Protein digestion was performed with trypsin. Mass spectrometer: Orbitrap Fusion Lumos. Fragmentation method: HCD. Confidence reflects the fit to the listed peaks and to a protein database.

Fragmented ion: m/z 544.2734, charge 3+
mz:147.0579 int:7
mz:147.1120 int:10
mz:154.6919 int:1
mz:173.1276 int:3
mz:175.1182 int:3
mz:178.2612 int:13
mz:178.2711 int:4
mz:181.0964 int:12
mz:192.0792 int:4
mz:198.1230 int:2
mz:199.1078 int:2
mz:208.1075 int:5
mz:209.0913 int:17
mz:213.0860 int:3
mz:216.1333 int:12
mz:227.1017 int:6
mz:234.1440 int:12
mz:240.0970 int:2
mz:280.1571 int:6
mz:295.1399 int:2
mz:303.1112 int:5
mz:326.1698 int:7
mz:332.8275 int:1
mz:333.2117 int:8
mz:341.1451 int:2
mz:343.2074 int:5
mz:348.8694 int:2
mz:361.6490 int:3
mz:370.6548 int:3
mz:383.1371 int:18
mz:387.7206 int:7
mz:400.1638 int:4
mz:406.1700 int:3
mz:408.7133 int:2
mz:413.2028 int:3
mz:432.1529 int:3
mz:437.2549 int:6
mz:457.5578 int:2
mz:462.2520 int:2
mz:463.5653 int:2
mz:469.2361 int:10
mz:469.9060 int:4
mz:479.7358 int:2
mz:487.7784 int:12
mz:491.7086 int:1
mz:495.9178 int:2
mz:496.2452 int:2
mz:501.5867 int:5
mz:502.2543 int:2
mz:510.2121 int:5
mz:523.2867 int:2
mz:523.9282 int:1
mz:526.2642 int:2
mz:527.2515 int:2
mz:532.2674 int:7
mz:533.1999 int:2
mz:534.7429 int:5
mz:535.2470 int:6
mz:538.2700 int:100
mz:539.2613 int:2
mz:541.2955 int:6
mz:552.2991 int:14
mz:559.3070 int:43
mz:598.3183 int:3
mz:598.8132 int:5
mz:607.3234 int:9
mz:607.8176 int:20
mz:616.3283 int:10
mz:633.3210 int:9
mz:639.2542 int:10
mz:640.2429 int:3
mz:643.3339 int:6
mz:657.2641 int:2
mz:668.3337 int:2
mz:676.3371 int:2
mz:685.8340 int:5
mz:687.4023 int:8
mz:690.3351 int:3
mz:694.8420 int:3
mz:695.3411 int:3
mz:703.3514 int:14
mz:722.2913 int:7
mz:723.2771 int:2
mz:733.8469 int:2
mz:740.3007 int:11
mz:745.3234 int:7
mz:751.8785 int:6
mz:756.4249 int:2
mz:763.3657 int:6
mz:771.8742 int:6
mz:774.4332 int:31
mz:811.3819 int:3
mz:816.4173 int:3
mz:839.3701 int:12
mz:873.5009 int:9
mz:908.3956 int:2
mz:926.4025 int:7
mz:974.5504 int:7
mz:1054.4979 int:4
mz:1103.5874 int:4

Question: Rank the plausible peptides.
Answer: QPC(pam)QETVSKPEVSK (confidence 90%)

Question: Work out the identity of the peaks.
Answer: y1+ at 147.1120 | a2+ at 198.1230 | int(PE-CO) at 199.1078 | b2-H2O+ at 208.1075 | b2-NH3+ at 209.0913 | y2-H2O+ at 216.1333 | int(PE) at 227.1017 | y2+ at 234.1440 | y5++ at 280.1571 | int(C(pam)Q) at 303.1112 | int(PEV) at 326.1698 | y3+ at 333.2117 | b3-NH3+ at 383.1371 | y7++ at 387.7206 | b3+ at 400.1638 | int(PEVS) at 413.2028 | int(C(pam)QE) at 432.1529 | y8++ at 437.2549 | y4+ at 462.2520 | y12+++ at 469.2361 | y9++ at 487.7784 | y13+++ at 501.5867 | b4-H2O+ at 510.2121 | int(C(pam)QET) at 533.1999 | precursor-H2O+++ at 538.2700 | y5-H2O+ at 541.2955 | y10++ at 552.2991 | y5+ at 559.3070 | y11-H2O++ at 607.3234 | y11-NH3++ at 607.8176 | y11++ at 616.3283 | b5-H2O+ at 639.2542 | b5-NH3+ at 640.2429 | b5+ at 657.2641 | y6+ at 687.4023 | b12-H2O++ at 690.3351 | y12-NH3++ at 694.8420 | y12-NH3++ isotope at 695.3411 | y12++ at 703.3514 | b13-H2O++ at 733.8469 | b6-H2O+ at 740.3007 | y13++ at 751.8785 | y7-H2O+ at 756.4249 | y7+ at 774.4332 | b7-H2O+ at 839.3701 | y8+ at 873.5009 | b8-H2O+ at 926.4025 | y9+ at 974.5504 | b9-H2O+ at 1054.4979 | y10+ at 1103.5874